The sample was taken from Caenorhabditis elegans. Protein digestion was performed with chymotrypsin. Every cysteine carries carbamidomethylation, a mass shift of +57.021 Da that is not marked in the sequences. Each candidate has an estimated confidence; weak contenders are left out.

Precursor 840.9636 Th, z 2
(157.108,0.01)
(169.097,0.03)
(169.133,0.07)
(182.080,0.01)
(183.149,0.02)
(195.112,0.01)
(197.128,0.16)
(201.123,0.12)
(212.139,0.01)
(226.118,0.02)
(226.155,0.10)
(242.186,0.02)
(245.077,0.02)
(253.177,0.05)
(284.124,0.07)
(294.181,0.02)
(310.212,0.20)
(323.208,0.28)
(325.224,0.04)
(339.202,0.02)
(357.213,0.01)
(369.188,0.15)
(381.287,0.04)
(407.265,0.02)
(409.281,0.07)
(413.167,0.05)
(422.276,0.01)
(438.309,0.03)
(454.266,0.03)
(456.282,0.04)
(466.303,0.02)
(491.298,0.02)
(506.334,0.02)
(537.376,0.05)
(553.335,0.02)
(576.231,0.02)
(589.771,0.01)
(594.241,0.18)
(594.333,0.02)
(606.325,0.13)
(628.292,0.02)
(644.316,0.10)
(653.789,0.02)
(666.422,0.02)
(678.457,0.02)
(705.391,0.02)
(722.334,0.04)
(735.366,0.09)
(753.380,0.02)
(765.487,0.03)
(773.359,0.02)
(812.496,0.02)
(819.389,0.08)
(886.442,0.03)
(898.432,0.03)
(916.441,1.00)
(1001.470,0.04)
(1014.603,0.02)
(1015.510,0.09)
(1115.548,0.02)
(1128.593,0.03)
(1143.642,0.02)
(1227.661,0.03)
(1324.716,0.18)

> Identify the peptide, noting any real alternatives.
DIKPVIVPPKPADEY
Estimated confidence: 0.99

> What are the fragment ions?
internal PA 169.097, internal PV-CO 169.133, y1+ 182.080, internal PP 195.112, internal PV 197.128, a2+ 201.123, internal KP 226.155, internal IK 242.186, internal DE 245.077, internal PAD 284.124, internal VPP 294.181, internal PVI 310.212, internal PPK 323.208, internal KPV 325.224, b3-H2O+ 339.202, b3+ 357.213, internal IVPP 407.265, internal PVIV 409.281, internal PADE 413.167, internal VPPK 422.276, internal IKPV 438.309, b4+ 454.266, internal PPKPA 491.298, internal PVIVP 506.334, b5+ 553.335, y5-H2O+ 576.231, y5+ 594.241, internal PPKPAD 606.325, b6+ 666.422, y6+ 722.334, b7+ 765.487, y7+ 819.389, y8-H2O+ 898.432, y8+ 916.441, y9+ 1015.510, y10+ 1128.593, y11+ 1227.661, y12+ 1324.716

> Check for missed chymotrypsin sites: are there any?
Missed cleavages: none.